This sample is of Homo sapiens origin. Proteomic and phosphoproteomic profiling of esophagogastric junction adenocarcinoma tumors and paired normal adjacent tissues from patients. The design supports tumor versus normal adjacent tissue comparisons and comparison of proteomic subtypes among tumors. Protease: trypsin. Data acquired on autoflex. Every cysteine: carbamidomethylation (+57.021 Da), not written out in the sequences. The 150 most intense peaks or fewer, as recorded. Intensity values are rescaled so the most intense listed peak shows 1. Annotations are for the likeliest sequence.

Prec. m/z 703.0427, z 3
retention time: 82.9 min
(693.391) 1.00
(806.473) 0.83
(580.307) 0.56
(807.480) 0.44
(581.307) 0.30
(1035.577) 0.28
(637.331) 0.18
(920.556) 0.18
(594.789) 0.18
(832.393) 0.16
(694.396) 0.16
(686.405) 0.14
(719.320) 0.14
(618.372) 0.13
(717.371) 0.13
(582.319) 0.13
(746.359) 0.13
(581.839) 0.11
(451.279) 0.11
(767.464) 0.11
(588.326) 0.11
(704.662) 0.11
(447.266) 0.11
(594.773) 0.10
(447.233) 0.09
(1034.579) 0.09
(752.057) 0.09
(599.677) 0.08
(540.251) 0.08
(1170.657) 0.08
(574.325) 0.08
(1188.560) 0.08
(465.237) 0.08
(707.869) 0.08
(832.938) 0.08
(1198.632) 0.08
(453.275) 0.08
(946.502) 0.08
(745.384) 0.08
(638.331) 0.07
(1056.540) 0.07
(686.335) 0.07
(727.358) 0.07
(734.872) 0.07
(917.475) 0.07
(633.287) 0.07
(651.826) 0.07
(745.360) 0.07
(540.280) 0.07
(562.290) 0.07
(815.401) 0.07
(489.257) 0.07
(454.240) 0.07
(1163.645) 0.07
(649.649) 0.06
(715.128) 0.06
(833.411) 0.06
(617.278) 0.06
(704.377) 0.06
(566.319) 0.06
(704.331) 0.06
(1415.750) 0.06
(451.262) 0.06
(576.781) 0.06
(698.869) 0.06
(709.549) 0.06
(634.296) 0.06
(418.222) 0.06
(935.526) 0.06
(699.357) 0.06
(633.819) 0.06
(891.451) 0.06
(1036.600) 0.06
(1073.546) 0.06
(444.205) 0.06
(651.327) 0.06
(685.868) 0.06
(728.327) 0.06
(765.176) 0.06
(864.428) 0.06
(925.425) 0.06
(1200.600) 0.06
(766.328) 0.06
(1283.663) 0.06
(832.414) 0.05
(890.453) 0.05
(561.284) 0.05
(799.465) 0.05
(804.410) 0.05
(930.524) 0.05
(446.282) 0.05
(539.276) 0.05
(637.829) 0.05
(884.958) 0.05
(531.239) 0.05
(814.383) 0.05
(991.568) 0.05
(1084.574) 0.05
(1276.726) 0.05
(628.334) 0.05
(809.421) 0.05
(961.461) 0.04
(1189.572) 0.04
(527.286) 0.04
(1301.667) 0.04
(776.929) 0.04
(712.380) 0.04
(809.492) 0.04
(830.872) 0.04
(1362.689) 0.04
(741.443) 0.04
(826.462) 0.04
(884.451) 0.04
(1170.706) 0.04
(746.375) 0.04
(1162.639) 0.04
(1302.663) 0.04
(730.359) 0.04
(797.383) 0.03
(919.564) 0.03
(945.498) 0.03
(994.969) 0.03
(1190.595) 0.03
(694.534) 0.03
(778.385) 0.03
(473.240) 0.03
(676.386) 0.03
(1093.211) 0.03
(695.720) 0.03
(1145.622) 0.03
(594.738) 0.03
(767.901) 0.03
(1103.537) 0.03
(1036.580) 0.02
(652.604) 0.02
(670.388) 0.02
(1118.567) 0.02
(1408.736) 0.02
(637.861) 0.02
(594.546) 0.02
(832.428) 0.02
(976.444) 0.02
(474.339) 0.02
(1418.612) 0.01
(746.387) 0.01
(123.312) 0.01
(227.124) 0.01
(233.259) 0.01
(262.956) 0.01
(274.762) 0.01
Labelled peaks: 693.391 = y5, 806.473 = y6, 580.307 = y4, 807.480 = y6 isotope, 581.307 = y4 isotope, 594.789 = b11++, 694.396 = y5 isotope, 717.371 = a7, 451.279 = y7-H2O++, 588.326 = y15+++, 1034.579 = y8, 1188.560 = b11, 707.869 = b13++, 946.502 = y16++, 745.384 = b7, 1056.540 = b10-NH3, 727.358 = b7-H2O, 651.826 = b12++ isotope, 562.290 = y4-H2O, 451.262 = y3, 698.869 = b13-H2O++, 699.357 = b13-NH3++, 1073.546 = b10, 444.205 = int. SLQD, 651.327 = b12++, 1283.663 = b12-H2O, 832.414 = b8, 804.410 = a8, 814.383 = b8-H2O, 1189.572 = b11 isotope, 1301.667 = b12, 1162.639 = y9, 1302.663 = b12 isotope, 919.564 = y7, 945.498 = b9, 473.240 = b9++, 1145.622 = y9-NH3, 746.387 = b7 isotope
Candidates:
1. SKEETGISLQDLLLEIYR (prob. 0.99)
Formula: C93H155N23O32
Calculated mass: 2106.1208 Da
Precursor mass error: -6.9 ppm
Bond coverage: 11 of 17
Organism: Homo sapiens
Observed mass: 2106.106 Da
Stretches of unproven order: S1-K2, E4-I7, I16-R18